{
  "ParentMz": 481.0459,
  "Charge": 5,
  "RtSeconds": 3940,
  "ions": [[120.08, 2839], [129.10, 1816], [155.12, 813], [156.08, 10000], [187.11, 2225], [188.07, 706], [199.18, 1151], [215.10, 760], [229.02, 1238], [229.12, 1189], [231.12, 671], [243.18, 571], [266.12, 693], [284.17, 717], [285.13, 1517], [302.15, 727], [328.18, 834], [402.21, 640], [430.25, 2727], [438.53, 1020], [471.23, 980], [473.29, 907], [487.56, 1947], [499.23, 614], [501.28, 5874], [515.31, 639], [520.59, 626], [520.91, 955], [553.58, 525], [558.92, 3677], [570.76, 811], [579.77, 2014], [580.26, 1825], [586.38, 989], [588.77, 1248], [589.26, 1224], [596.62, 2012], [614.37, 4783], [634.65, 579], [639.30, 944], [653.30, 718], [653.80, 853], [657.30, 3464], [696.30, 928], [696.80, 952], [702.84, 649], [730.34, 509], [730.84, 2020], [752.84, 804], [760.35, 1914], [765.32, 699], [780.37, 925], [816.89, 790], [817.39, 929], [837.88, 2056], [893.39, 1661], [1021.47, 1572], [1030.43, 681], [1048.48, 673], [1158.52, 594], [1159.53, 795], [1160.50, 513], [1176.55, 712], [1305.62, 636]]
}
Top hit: KAMVALIDVFHQYSGREGDKH
Confidence: very strong, 99%
Modifications: none
Precursor mass error: -3.2 ppm
Cleavages seen: 11 of 20
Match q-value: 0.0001
Source protein: Protein S100-B (S100B, P04271)
Residues: 6-26
Measured neutral mass: 2400.193 Da
Matched peaks: immonium F at 120.08, y1 at 156.08, int(DV-CO) at 187.11, int(DV) at 215.10, int(ID) at 229.12, int(HQ) at 266.12, y2 at 284.17, int(FH) at 285.13, int(AMV) at 302.15, int(IDV) at 328.18, b4 at 430.25, y11+++ at 438.53, a5 at 473.29, y12+++ at 487.56, int(DVFH) at 499.23, b5 at 501.28, y13+++ at 520.59, y14+++ at 558.92, y10-H2O++ at 579.77, y10-NH3++ at 580.26, a6 at 586.38, y10++ at 588.77, y15+++ at 596.62, b6 at 614.37, y11++ at 657.30, y12++ at 730.84, y13++ at 780.37, y14++ at 837.88, y9 at 1048.48, y10-H2O at 1158.52, y10-NH3 at 1159.53, y10 at 1176.55

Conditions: Sample origin: Homo sapiens. Recorded for this sample: material: frontal cortex; clinical group: Alzheimer's disease. Peptides were generated by digestion with Lys-N. Note that the data were acquired on Orbitrap Eclipse with HCD fragmentation.